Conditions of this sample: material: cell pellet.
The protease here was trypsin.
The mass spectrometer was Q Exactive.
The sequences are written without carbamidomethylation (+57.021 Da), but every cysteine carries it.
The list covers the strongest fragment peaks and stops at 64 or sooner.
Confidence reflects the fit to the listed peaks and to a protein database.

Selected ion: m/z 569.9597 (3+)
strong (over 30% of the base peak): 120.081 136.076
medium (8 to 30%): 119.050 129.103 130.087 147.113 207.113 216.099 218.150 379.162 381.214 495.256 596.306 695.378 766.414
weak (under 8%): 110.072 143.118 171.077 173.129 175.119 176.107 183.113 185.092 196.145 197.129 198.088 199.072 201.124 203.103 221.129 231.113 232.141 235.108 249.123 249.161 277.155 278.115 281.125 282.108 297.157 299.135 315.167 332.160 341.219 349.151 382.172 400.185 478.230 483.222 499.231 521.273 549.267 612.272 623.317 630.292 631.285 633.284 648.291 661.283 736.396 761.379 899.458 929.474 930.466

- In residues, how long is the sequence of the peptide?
  15 residues long.

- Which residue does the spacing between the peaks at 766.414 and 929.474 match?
  A gap of 163.060 fits tyrosine (Y), residue mass 163.063.

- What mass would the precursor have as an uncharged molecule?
  Using (m/z − 1.00728) × 3, the mass is 1706.857 Da.

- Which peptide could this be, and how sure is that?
  1) FTTNTTIYAVTNYAK (0.99)

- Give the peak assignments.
  - 136.076: imm Y
- 120.081: imm F
- 596.306: y5
- 216.099: int TN
- 766.414: y7
- 695.378: y6
- 129.103: y1-H2O
- 207.113: int YA-CO
- 379.162: int TNY
- 147.113: y1
- 381.214: y3
- 495.256: y4
- 218.150: y2
- 130.087: y1-NH3
- 929.474: y8
- 235.108: int YA
- 221.129: a2
- 478.230: y4-NH3
- 201.124: y2-NH3
- 198.088: int TN-H2O
- 278.115: int NY
- 249.161: int IY-CO
- 249.123: b2
- 315.167: int VTN
- 332.160: b3-H2O
- 185.092: int TT-H2O
- 203.103: int TT
- 761.379: b7-H2O
- 297.157: int VTN-H2O
- 231.113: b2-H2O
- 349.151: int NYA
- 277.155: int IY

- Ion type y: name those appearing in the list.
  y1, y2, y3, y4, y5, y6, y7 and y8.

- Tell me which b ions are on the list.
  b2.

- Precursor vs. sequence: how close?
  Taking 569.9578 as the calculated m/z, the error equals +3.3 ppm.